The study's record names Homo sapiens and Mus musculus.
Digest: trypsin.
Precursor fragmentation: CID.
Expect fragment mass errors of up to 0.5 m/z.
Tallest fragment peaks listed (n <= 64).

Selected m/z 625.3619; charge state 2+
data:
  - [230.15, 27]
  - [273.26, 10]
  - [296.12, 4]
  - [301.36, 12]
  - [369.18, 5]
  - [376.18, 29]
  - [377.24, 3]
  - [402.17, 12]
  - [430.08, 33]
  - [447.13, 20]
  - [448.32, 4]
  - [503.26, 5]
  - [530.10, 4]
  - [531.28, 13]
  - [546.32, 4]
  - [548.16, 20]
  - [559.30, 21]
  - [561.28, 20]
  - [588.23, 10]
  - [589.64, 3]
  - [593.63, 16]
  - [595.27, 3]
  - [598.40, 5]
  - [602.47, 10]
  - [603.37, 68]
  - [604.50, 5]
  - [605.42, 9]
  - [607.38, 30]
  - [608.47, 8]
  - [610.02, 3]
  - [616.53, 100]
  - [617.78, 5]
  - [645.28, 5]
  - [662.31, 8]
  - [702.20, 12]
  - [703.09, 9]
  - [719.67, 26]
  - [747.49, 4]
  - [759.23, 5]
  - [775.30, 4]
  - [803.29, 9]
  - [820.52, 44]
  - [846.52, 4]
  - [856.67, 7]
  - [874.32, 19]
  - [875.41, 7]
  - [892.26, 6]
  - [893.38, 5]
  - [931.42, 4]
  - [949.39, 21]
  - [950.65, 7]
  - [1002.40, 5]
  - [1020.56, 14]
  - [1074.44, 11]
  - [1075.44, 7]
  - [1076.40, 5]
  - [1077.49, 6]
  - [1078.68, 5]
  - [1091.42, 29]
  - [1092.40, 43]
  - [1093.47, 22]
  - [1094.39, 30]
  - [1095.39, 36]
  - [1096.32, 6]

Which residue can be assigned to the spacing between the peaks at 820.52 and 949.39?
The peaks are 128.87 apart, matching glutamate (E) with residue mass 129.04.

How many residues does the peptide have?
Length: 8 residues.

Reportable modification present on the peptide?
Modified: yes (a TMT 6/10/11-plex tag on the N-terminus and a TMT 6/10/11-plex tag on K8).

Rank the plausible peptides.
1) (tmt)-AETGNTAK(tmt) (confidence 0.99)

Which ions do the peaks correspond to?
273.26,a1
376.18,y1
377.24,y1 13C
402.17,a2
430.08,b2
447.13,y2
448.32,y2 13C
503.26,a3
531.28,b3
548.16,y3
588.23,b4
616.53,parent-H2O 2+
645.28,y4-NH3
662.31,y4
702.20,b5
775.30,a6
803.29,b6
820.52,y6
874.32,b7
875.41,b7 13C
931.42,y7-H2O
949.39,y7

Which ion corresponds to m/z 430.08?
m/z 430.08 represents b2, namely the first 2 residues (AE), charge 1+.

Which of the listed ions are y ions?
y1, y2, y3, y4, y6 and y7.

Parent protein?
Neuron navigator 3 (NAV3, Q8IVL0, Homo sapiens), residues 1854 to 1861; the same sequence is also encoded elsewhere (other genes: 1).

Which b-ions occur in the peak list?
b2, b3, b4, b5, b6 and b7.